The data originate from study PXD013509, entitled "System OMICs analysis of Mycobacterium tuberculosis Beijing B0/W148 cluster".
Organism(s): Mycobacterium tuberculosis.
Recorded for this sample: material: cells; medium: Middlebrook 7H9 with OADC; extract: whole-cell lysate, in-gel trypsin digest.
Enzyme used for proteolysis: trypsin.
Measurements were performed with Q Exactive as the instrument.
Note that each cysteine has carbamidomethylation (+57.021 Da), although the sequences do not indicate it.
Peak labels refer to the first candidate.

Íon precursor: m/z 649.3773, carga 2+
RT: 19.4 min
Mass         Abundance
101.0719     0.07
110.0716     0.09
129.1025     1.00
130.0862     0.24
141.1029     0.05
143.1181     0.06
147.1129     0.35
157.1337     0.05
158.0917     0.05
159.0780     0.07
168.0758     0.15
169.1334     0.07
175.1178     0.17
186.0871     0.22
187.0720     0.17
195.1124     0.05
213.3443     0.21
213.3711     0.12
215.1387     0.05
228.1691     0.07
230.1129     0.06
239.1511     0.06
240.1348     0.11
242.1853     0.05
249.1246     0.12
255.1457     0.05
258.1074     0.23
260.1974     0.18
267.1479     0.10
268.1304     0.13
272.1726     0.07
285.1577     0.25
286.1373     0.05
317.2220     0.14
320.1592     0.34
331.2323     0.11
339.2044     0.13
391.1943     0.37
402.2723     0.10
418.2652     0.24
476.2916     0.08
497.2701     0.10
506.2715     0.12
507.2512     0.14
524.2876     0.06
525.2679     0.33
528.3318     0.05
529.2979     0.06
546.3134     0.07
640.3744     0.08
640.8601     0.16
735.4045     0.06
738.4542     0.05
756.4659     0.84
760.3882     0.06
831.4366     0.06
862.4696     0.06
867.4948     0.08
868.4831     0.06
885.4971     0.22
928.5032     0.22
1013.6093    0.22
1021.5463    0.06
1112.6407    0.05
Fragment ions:
147.11,y1 +K
260.20,y2 +I
317.22,y3 +G
418.27,y4 +T
756.47,y7 +PLQ
885.50,y8 +E
1013.61,y9 +K
186.09,b2 +QG
285.16,b3 +V
129.10,y1-H2O
130.09,y1-NH3
242.19,y2-H2O
529.30,y5-NH3
738.45,y7-H2O
867.49,y8-H2O
868.48,y8-NH3
168.08,b2-H2O
267.15,b3-H2O
268.13,b3-NH3
524.29,b5-H2O
525.27,b5-NH3
735.40,b7-NH3
862.47,b8-H2O
1021.55,b10-NH3
101.07,a1
158.09,a2
640.37,precursor-H2O²⁺
640.86,precursor-NH3²⁺
159.08,internal TG
228.17,internal VK
230.11,internal QT
339.20,internal PLQ
497.27,internal PLQTG
Best hit: QGVKEPLQTGIK
Est. probability: 99%
Modified residues: none | Monoisotopic mass: 1296.7402 Da | Error: -0.1 ppm | Organism: Mycobacterium tuberculosis | Neutral mass: 1296.740 Da